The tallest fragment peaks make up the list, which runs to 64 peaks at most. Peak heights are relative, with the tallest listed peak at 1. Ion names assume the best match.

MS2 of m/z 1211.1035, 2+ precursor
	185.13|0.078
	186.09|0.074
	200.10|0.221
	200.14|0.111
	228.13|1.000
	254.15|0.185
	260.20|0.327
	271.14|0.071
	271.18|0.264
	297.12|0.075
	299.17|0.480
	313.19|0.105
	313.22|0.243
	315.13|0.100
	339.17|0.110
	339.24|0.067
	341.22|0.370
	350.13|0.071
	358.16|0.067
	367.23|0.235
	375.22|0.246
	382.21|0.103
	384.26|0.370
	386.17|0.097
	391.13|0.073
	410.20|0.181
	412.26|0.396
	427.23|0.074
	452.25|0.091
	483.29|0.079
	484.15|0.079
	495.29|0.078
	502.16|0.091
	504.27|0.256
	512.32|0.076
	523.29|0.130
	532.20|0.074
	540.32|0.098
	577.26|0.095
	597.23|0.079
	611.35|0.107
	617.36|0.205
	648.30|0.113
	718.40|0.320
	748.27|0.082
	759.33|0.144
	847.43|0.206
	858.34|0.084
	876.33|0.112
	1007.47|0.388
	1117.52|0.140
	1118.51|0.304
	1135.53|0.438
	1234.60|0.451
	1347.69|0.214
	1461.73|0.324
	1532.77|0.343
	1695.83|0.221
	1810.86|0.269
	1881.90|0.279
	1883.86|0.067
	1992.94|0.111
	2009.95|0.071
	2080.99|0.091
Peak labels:
185.13,internal LA
186.09,internal AN
200.10,internal AQ
200.14,a_3
228.13,b_3
260.20,y_2
271.14,internal AQA
299.17,internal ANL
313.19,internal LAQ
313.22,a_4
315.13,internal QAD
341.22,b_4
350.13,internal ADY
358.16,internal LED
375.22,y_3
384.26,a_5
386.17,internal AQAD
391.13,internal C[Carbamidomethyl]ET
412.26,b_5
504.27,y_4
512.32,a_6
523.29,b_6-NH3
540.32,b_6
611.35,b_7
617.36,y_5
718.40,y_6
847.43,y_7
1007.47,y_8
1117.52,y_9-H2O
1118.51,y_9-NH3
1135.53,y_9
1234.60,y_10
1347.69,y_11
1461.73,y_12
1532.77,y_13
1695.83,y_14
1810.86,y_15
1881.90,y_16
1992.94,y_17-NH3
2009.95,y_17
2080.99,y_18
Match: GGLLAQADYANLVQC[Carbamidomethyl]ETLEDLK
Match confidence: secure, 99%
Lower-ranked matches: none close
Calculated monoisotopic mass: 2420.1893 Da; Error: +1.3 ppm; Explained intensity: 79%; Bond coverage: 18 of 21; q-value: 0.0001; Protein: V-type proton ATPase subunit (vha-16, Q95YD5); Position in protein: 22-43; Organism: Caenorhabditis elegans; Neutral mass: 2420.192 Da; Stretches of unproven order: G1-L3, L21-K22

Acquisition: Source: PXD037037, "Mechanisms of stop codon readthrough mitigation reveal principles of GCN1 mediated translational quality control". Species listed for the study: Caenorhabditis elegans and Homo sapiens. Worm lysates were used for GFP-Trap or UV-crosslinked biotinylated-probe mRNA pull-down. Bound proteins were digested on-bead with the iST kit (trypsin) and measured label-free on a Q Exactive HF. Cleavage enzyme: trypsin. Data were collected with HCD fragmentation on Q Exactive HF.